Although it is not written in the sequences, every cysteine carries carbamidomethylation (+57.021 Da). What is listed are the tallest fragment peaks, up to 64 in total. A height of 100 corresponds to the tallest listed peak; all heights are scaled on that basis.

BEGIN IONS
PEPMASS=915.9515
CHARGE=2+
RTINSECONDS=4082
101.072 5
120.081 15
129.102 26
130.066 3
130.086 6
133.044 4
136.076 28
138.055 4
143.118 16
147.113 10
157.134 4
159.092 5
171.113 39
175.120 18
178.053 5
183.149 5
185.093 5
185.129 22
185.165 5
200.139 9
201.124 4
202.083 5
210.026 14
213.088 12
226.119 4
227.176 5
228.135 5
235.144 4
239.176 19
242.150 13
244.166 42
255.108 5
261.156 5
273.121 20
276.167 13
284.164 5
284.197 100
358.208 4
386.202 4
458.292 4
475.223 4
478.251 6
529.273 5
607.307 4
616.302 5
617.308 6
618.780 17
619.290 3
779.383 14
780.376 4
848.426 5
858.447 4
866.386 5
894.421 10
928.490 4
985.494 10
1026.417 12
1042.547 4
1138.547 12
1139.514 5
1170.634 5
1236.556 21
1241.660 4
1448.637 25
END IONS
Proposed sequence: GLLVPDPLCSGDSTSANK (very high, 99%)
Mods: only the fixed ones; Error: +3.0 ppm; Share of listed intensity explained: 44%; Source protein: Enhancer of mRNA-decapping protein 4 (EDC4, Q6P2E9); Protein's organism: Homo sapiens; Order not shown by the fragments: G1-L2, P5-D6, P7-L8, S10-D12, S13-A16
Marked peaks:
m/z 284.197: b3
m/z 171.113: b2
m/z 129.102: y1-H2O
m/z 1448.637: y14
m/z 1236.556: y12
m/z 273.121: int(SAN)
m/z 618.780: y12++
m/z 143.118: a2
m/z 1026.417: y10
m/z 147.113: y1
m/z 130.086: y1-NH3
m/z 866.386: y9
m/z 255.108: int(SAN-H2O)
m/z 261.156: y2
m/z 607.307: y6
m/z 133.044: immonium C(cam)

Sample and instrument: Origin (species): Homo sapiens. Fragmentation type: HCD.